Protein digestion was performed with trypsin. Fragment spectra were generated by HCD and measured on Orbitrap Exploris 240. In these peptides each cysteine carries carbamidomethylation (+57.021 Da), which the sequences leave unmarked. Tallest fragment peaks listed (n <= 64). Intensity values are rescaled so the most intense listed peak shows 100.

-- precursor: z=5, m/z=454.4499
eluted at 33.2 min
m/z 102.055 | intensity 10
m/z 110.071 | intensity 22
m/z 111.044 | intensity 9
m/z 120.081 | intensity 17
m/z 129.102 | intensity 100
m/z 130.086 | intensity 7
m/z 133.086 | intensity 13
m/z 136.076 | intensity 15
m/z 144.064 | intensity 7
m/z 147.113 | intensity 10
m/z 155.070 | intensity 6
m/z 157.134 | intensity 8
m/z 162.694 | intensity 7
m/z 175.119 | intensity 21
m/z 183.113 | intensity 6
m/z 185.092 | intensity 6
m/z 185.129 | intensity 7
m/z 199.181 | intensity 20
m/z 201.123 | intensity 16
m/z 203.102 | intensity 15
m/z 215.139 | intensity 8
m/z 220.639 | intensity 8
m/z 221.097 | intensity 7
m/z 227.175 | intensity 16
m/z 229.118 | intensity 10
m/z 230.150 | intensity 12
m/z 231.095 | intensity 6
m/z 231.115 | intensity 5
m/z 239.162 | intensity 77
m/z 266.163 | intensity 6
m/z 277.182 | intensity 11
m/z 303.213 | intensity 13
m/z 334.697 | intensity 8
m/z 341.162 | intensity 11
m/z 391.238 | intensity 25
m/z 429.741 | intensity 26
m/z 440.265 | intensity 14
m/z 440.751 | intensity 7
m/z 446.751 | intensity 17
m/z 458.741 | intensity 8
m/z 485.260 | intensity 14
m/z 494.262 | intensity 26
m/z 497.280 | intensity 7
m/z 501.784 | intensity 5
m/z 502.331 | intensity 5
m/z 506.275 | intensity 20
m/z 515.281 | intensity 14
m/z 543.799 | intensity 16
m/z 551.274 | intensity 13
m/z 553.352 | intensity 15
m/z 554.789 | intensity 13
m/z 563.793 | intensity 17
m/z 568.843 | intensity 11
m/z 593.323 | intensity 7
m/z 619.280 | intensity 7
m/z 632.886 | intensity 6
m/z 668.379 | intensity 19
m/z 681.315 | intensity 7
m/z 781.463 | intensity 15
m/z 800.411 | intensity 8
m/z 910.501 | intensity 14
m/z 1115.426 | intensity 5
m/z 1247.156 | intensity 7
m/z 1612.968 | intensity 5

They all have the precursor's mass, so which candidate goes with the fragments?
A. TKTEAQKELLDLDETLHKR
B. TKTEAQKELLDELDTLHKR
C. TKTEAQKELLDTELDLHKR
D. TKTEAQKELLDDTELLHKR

TKTEAQKELLDTELDLHKR, choice C. Matched b and y fragment ions: 11 for A, 11 for B, 16 for C and 11 for D.

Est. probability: 99%
What each peak is:
102.055 imm. E
110.071 imm. H
175.119 y1
220.639 y3^2
230.150 b2
277.182 y4^2
303.213 y2
334.697 y5^2
391.238 y6^2
440.265 y3
446.751 y7-18^2
458.741 b8^2
497.280 y8-18^2
506.275 y8^2
515.281 b9^2
553.352 y4
554.789 y9-18^2
563.793 y9^2
668.379 y5
781.463 y6
910.501 y7